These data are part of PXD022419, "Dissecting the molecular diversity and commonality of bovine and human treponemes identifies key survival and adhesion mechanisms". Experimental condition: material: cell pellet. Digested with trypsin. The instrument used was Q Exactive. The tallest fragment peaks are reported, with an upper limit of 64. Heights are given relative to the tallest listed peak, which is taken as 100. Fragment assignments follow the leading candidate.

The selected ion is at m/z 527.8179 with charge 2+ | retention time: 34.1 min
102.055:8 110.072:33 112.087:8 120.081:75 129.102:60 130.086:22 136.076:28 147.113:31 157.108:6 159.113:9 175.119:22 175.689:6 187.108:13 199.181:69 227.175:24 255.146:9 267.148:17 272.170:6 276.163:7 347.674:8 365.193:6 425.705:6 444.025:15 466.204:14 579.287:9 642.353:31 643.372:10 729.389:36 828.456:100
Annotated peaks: 175.119: y1 +R, 272.170: y2 +P, 642.353: y6, 729.389: y7 +S, 365.193: y7++, 828.456: y8 +V, 227.175: b2 +II, 157.108: y1-H2O, 255.146: y2-NH3, 199.181: a2, 159.113: VS-CO internal, 187.108: VS internal, 112.087: R-NH3 immonium
Ranking:
  IIVSPTTAPR (prob. 0.99)
Mods: none | Bonds covered: 5 of 9 | Measured neutral mass: 1053.621 Da | Order not shown by the fragments: P5-A8